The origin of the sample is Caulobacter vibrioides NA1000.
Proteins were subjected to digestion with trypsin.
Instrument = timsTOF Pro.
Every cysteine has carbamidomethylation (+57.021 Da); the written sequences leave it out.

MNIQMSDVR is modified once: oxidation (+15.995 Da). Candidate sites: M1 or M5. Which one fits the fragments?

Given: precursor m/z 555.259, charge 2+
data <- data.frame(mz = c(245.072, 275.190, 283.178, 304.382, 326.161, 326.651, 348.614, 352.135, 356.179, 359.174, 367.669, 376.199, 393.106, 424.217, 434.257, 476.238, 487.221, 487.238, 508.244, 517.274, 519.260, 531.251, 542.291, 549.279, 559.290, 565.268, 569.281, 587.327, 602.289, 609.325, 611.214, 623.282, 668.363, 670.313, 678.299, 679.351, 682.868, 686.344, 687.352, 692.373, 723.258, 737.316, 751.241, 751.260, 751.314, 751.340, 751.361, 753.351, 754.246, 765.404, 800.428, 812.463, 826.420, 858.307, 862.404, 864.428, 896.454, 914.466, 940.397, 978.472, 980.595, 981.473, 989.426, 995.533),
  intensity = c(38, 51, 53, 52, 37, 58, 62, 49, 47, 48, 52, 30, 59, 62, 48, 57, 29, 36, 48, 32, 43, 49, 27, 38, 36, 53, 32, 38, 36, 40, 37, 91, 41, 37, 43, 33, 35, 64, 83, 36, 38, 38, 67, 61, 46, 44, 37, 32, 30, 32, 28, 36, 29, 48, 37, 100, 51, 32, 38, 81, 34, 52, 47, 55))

What is seen for y5 at 623.282, y7 at 864.428 and y8 at 978.472 fits M5 and does not fit M1. The site turns out to be M5: MNIQM[Oxidation]SDVR.

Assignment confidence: 99%
Fragment assignments: 476.24 y4; 623.28 y5; 751.34 y6; 864.43 y7; 978.47 y8; 359.17 b3; 487.24 b4; 800.43 y7-CH4SO; 914.47 y8-CH4SO